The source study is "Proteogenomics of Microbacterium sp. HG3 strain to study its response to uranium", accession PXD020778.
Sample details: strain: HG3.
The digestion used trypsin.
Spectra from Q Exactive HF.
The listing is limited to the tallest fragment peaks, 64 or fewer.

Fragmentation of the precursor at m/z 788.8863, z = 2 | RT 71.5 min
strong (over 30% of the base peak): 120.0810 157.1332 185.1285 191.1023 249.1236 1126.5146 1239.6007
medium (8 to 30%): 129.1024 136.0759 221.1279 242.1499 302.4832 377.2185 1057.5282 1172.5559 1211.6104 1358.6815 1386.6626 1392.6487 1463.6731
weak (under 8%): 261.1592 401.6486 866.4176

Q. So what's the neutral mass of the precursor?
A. 1575.758 Da [(m/z − 1.00728) × 2].

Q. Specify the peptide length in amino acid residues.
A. It has 14 residues.

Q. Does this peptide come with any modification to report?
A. None to report.

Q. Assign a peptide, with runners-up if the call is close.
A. IAGYDTERGYLFTA, very strong

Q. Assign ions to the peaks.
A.
- F immonium, 120.0810
- Y immonium, 136.0759
- a2, 157.1332
- b2, 185.1285
- y2, 191.1023
- internal FT-CO, 221.1279
- b3, 242.1499
- internal FT, 249.1236
- internal LF, 261.1592
- y9, 1057.5282
- b10, 1126.5146
- y10, 1172.5559
- a11, 1211.6104
- b11, 1239.6007
- b12, 1386.6626
- y12, 1392.6487
- y13, 1463.6731

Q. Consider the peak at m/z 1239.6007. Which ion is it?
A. m/z 1239.6007 is identified as b11, representing the first 11 residues (IAGYDTERGYL), charge 1+.